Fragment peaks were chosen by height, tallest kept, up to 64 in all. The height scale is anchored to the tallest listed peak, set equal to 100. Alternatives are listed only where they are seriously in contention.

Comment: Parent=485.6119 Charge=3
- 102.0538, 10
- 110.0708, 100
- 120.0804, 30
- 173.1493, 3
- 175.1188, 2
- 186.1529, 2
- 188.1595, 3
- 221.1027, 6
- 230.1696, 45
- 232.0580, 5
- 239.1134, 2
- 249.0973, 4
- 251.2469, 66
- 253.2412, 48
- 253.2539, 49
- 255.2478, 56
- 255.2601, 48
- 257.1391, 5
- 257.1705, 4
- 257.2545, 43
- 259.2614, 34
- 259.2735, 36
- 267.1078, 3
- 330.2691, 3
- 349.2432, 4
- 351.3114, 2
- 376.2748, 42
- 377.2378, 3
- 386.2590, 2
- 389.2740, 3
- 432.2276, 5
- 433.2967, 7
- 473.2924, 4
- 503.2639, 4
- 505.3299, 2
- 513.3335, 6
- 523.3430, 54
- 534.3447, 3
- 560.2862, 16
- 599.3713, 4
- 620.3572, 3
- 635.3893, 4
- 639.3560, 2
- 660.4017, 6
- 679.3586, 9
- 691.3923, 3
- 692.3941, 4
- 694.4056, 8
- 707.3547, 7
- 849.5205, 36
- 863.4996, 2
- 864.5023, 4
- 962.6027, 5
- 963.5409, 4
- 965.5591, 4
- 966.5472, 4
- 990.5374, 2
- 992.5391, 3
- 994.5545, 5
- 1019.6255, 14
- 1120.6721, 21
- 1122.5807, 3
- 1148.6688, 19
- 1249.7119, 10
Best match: [TMT6plex]-SDAGFITTGK[TMT6plex], 0.90
PTMs: a TMT 6/10/11-plex tag on the N-terminus and a TMT 6/10/11-plex tag on K10
Molecular formula: C59[13C]8H109N13[15N]2O20
Precursor error: -3.0 ppm
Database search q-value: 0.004
Protein's organism: Mytilus galloprovincialis
Residues the ladder does not order: S1-D2
Peak assignments:
- 102.0538, 10 (?)
- 110.0708, 100 (?)
- 120.0804, 30 (F immonium)
- 173.1493, 3 (?)
- 175.1188, 2 (?)
- 186.1529, 2 (?)
- 188.1595, 3 (?)
- 221.1027, 6 (?)
- 230.1696, 45 (cleaved tag)
- 232.0580, 5 (?)
- 239.1134, 2 (?)
- 249.0973, 4 (?)
- 251.2469, 66 (?)
- 253.2412, 48 (?)
- 253.2539, 49 (?)
- 255.2478, 56 (?)
- 255.2601, 48 (?)
- 257.1391, 5 (?)
- 257.1705, 4 (?)
- 257.2545, 43 (?)
- 259.2614, 34 (?)
- 259.2735, 36 (?)
- 267.1078, 3 (?)
- 330.2691, 3 (?)
- 349.2432, 4 (?)
- 351.3114, 2 (?)
- 376.2748, 42 (y1)
- 377.2378, 3 (?)
- 386.2590, 2 (?)
- 389.2740, 3 (?)
- 432.2276, 5 (b2)
- 433.2967, 7 (y2)
- 473.2924, 4 (?)
- 503.2639, 4 (b3)
- 505.3299, 2 (?)
- 513.3335, 6 (?)
- 523.3430, 54 (?)
- 534.3447, 3 (y3)
- 560.2862, 16 (b4)
- 599.3713, 4 (?)
- 620.3572, 3 (?)
- 635.3893, 4 (y4)
- 639.3560, 2 (?)
- 660.4017, 6 (?)
- 679.3586, 9 (a5)
- 691.3923, 3 (?)
- 692.3941, 4 (?)
- 694.4056, 8 (?)
- 707.3547, 7 (b5)
- 849.5205, 36 (?)
- 863.4996, 2 (?)
- 864.5023, 4 (?)
- 962.6027, 5 (?)
- 963.5409, 4 (?)
- 965.5591, 4 (?)
- 966.5472, 4 (?)
- 990.5374, 2 (?)
- 992.5391, 3 (?)
- 994.5545, 5 (?)
- 1019.6255, 14 (?)
- 1120.6721, 21 (?)
- 1122.5807, 3 (?)
- 1148.6688, 19 (?)
- 1249.7119, 10 (?)
Further peaks fit a co-eluting peptide: [TMT6plex]-FK[TMT6plex]DLGEEHFK[TMT6plex], 4+, precursor 485.03. Ions: 523.3430 = y2, 660.4017 = y3, 849.5205 = b3, 962.6027 = b4, 1019.6255 = b5, 1148.6688 = b6

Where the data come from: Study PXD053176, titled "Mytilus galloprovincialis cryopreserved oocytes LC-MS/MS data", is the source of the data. The sample was taken from Mytilus galloprovincialis. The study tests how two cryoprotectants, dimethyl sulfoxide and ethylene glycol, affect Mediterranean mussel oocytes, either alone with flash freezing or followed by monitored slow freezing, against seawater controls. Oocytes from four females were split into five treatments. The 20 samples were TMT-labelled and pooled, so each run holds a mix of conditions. Sample details: material: oocytes; multiplexed conditions: seawater control, DMSO 1.5 M, ethylene glycol 1.5 M, each cryoprotectant with flash freezing or monitored slow freezing; fraction: 5. The enzyme used for digestion was trypsin. Source instrument: LTQ Orbitrap Elite.